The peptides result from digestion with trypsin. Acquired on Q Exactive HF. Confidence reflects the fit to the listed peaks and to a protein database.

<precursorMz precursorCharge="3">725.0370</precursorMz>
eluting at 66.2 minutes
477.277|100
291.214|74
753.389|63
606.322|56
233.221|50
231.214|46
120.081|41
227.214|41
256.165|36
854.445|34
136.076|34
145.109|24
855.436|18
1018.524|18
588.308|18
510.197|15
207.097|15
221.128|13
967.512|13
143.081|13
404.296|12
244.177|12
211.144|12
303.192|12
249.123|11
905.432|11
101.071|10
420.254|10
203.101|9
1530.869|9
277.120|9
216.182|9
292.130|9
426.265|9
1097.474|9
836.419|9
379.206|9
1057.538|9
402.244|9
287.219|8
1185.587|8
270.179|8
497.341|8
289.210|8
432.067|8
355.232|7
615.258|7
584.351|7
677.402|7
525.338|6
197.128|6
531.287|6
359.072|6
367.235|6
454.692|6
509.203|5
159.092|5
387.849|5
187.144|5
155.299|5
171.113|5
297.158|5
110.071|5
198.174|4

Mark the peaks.
imm Q at 101.071, imm F at 120.081, imm Y at 136.076, b2 at 143.081, intact tag at 145.109, GL internal at 171.113, TF-CO internal at 221.128, TF internal at 249.123, b3 at 256.165, LVG internal at 270.179, FE internal at 277.120, y1 at 291.214, YQ internal at 292.130, b4 at 355.232, y2-H2O at 402.244, y2 at 420.254, y3 at 477.277, a6 at 497.341, b6 at 525.338, y4-H2O at 588.308, y4 at 606.322, y5 at 753.389, y6-H2O at 836.419, y6 at 854.445, y7 at 967.512, b11-H2O at 1057.538, y9 at 1185.587

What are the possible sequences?
AALVGLYQDGSMLTFEGEK(itraq4)
Reliability: 99%
Alternatives: none

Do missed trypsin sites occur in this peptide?
None present.

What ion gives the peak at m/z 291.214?
m/z 291.214 is y1: the last residue (K), charge 1+.